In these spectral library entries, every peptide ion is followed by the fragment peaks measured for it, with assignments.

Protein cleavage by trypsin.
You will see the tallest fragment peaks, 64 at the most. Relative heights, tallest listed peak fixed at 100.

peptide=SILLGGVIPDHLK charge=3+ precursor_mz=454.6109
102.055 2,
105.065 2,
110.071 8 <imm H>,
120.080 6,
129.101 18 <y1-H2O+>,
136.074 2,
143.087 7,
147.113 6 <y1+>,
156.120 6,
166.086 1,
173.128 100 <a2+>,
195.076 9,
201.123 33 <b2+>,
211.144 2 <int(IP)>,
214.124 16,
227.173 11,
251.150 5 <int(HL)>,
253.094 2 <int(DH)>,
255.207 6,
257.158 2,
260.196 4 <y2+>,
279.124 2,
285.148 5,
299.208 11,
303.160 6,
314.208 10 <b3+>,
324.120 6,
327.191 17,
331.152 10,
334.213 2,
338.197 9,
341.220 4 <int(LLGG)>,
342.131 27,
345.170 10,
350.145 17 <int(PDH)>,
362.202 10,
373.168 21,
375.207 4,
380.211 7,
383.254 67,
390.193 28,
391.164 17,
394.171 7,
397.256 17 <y3+>,
402.190 7,
412.294 7,
419.170 15,
440.287 4,
463.230 16 <int(IPDH)>,
512.286 5 <y4+>,
591.325 9 <y5-H2O+>,
595.521 37,
609.336 89 <y5+>,
609.339 11,
722.418 21 <y6+>,
753.337 4,
789.426 6,
817.385 13,
873.369 12,
878.510 6 <y8+>,
935.531 42 <y9+>
Probability: 99%

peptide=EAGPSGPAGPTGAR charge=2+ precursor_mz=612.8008
102.055 17 <a1+>,
127.081 40,
129.098 61,
136.070 11,
145.065 8,
147.102 25,
155.081 24,
171.082 41,
173.099 15,
175.119 15 <y1+>,
185.123 10,
187.093 14,
199.092 8,
201.108 10,
213.088 9,
217.097 7,
219.135 25,
223.103 19,
226.130 11,
231.125 10,
240.113 11,
242.114 10,
244.134 23,
251.113 15,
258.131 10,
268.130 8,
272.123 10,
281.163 7,
285.205 45,
300.120 18,
325.150 9,
329.192 7,
355.085 24,
357.068 37,
387.189 7,
479.725 11,
495.253 6,
498.231 6,
501.274 8 <y5+>,
513.243 100,
549.292 20,
558.304 16 <y6+>,
582.256 9,
584.318 75,
595.285 12,
653.334 12,
717.334 18,
726.387 36 <y8+>,
754.373 11,
766.388 16 <y9-NH3+>,
783.410 31 <y9+>,
825.398 9,
830.396 33,
870.441 21 <y10+>,
894.441 18,
924.446 19,
942.428 12,
960.515 22,
967.493 20 <y11+>,
1021.502 13,
1024.520 9 <y12+>,
1205.522 11,
1278.646 16,
1342.650 37
Probability: 99%

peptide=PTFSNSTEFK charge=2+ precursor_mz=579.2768
102.053 7 <imm E>,
110.071 11,
116.070 5,
120.080 69 <imm F>,
129.100 48,
130.078 20,
136.075 7,
147.111 36 <y1+>,
153.096 4,
159.090 4,
171.111 69 <a2+>,
175.119 5,
181.096 27 <b2-H2O+>,
185.105 4,
187.095 5,
189.087 5 <int(ST)>,
199.106 39 <b2+>,
214.087 29,
215.098 10,
217.107 4,
221.124 14,
231.117 7,
242.160 4,
244.127 10,
249.121 5 <int(TF)>,
251.094 11,
253.167 4,
276.169 5 <y2-H2O+>,
294.181 29 <y2+>,
300.104 4,
303.193 5,
314.171 6,
328.163 8 <b3-H2O+>,
355.088 5,
357.109 4,
374.242 8,
405.215 8 <y3-H2O+>,
423.227 8 <y3+>,
501.195 6,
503.286 7,
515.283 5,
522.267 5,
524.272 12 <y4+>,
546.282 8,
611.303 15 <y5+>,
630.246 6,
648.259 8,
717.317 4 <b7-H2O+>,
725.348 21 <y6+>,
731.307 4,
745.432 5,
794.350 7,
812.378 65 <y7+>,
844.410 5,
846.375 4,
860.457 28,
941.439 12 <y8-H2O+>,
944.502 5,
959.447 100 <y8+>,
1008.489 5,
1042.482 13 <y9-H2O+>,
1060.495 93 <y9+>,
1075.490 24,
1155.597 15
Probability: 99%

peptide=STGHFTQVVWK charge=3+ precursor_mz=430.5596
101.073 29,
110.071 64 <imm H>,
116.070 73,
120.081 58 <imm F>,
123.117 13,
129.099 100,
130.079 57,
136.073 14,
143.085 48,
149.045 17,
156.085 18,
161.092 37 <a2+>,
167.085 29,
175.119 14,
178.062 13,
187.110 14,
189.088 24 <b2+>,
195.088 54,
203.132 19,
244.152 14,
253.166 22,
258.162 10,
263.139 12,
288.177 19,
293.219 75,
296.136 20 <int(TGH)>,
298.155 10,
316.167 18 <y2-NH3+>,
333.192 96 <y2+>,
342.050 48,
360.029 76,
383.176 18,
393.262 14,
415.143 10,
432.261 45 <y3+>,
443.200 10,
475.253 86,
511.296 18,
514.274 11 <y8-NH3++>,
531.331 33 <y4+>,
547.345 18,
553.349 15,
571.261 11,
595.443 19,
613.270 17 <b6-H2O+>,
629.344 11,
631.280 15 <b6+>,
642.358 18 <y5-NH3+>,
659.387 11 <y5+>,
670.331 13,
760.442 20 <y6+>,
771.381 13,
805.431 13,
823.451 14,
841.478 11,
879.555 17,
907.506 33 <y7+>,
1044.562 20 <y8+>,
1059.488 17,
1066.548 11,
1074.573 17,
1075.055 23,
1101.583 13 <y9+>,
1202.633 11 <y10+>
Probability: 99%